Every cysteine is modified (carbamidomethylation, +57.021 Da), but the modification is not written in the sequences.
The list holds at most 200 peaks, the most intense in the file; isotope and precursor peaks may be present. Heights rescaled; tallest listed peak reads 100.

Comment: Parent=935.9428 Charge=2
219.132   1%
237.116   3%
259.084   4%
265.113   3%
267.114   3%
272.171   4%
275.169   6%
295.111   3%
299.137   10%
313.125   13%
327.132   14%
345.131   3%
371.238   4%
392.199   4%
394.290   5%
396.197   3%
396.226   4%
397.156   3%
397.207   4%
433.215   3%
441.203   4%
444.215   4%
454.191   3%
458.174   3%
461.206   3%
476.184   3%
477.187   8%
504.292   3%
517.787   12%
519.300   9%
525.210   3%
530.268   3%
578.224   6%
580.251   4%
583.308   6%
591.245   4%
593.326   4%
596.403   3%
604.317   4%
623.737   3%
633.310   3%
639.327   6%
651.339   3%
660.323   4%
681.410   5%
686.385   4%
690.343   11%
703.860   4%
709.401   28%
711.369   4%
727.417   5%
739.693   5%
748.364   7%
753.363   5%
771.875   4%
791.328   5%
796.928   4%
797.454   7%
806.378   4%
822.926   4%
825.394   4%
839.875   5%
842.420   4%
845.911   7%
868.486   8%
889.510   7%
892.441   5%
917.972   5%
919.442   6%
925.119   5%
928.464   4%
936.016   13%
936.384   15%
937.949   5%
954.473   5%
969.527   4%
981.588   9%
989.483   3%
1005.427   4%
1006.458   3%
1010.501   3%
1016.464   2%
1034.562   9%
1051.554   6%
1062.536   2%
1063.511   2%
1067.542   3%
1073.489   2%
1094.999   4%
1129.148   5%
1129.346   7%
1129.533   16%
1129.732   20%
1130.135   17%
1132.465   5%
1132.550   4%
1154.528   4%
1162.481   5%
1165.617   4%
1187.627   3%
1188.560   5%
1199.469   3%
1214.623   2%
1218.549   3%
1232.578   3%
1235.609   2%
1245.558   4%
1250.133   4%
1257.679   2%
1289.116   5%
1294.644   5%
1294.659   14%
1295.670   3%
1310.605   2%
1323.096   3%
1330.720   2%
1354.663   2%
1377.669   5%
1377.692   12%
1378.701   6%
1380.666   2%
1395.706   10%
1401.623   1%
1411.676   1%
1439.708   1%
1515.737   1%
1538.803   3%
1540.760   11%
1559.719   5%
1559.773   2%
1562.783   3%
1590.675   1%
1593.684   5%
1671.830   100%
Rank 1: YYILRPEVMETYMY (confident, 99%)
Mods: none; Calculated monoisotopic mass: 1869.8681 Da; Mass error: +1.6 ppm; Share of listed intensity explained: 22%; Bond coverage: 7 of 13; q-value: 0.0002; Protein match: Mannosyl-oligosaccharide 1,2-alpha-mannosidase IA (MAN1A1, P33908); Position in protein: 541-554; Measured neutral mass: 1869.871 Da; Specificity: one end was not made by the enzyme; Residues the ladder does not order: I3-R5, P6-V8, M13-Y14
Labelled peaks: {"313.125": "y2 +MY", "476.184": "y3 +Y", "1162.481": "y9", "327.132": "b2 +YY", "709.401": "b5 +ILR", "1034.562": "b8 +PEV", "517.787": "b8++", "1165.617": "b9 +M", "583.308": "b9++", "1294.644": "b10 +E", "1395.706": "b11 +T", "295.111": "y2-H2O", "458.174": "y3-H2O", "845.911": "y13-NH3++", "639.327": "b10-NH3++", "1377.692": "b11-H2O", "1540.760": "b12-H2O", "299.137": "a2", "681.410": "a5", "461.206": "int VMET", "1378.701": "b11-H2O 13C"}

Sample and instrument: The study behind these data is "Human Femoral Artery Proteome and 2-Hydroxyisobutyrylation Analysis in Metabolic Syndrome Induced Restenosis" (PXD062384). Material from Homo sapiens was analysed. The digestion used trypsin. The spectra were recorded on timsTOF Pro. Note that fragments of known charge are reported as if singly charged.